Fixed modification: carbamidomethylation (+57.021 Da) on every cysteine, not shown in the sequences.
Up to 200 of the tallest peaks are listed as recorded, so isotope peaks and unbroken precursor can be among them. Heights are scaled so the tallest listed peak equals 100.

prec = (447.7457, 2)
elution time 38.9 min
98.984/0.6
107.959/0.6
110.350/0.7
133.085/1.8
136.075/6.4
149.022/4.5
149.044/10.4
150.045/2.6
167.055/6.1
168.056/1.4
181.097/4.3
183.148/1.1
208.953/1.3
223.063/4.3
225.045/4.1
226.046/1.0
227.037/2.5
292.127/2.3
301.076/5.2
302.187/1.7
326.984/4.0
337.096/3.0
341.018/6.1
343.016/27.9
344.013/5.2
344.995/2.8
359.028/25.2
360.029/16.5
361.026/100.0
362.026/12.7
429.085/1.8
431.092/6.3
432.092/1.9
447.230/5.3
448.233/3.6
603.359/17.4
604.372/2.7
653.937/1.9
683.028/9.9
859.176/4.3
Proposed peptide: YQPLAFR (prob. 55%) or something unlisted (prob. 45%)
Precursor neutral mass: 893.477 Da
Peak labels: y5 603.36 | y5++ 302.19 | b2 292.13 | imm(Y) 136.08

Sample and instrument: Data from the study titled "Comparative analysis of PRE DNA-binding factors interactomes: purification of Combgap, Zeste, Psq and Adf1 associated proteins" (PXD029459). Sample origin: Drosophila melanogaster. The sample: strain: S2 cells; material: nuclear extract; extract: immunoprecipitation eluate. The digestion used trypsin. MS instrument: Orbitrap Fusion Lumos.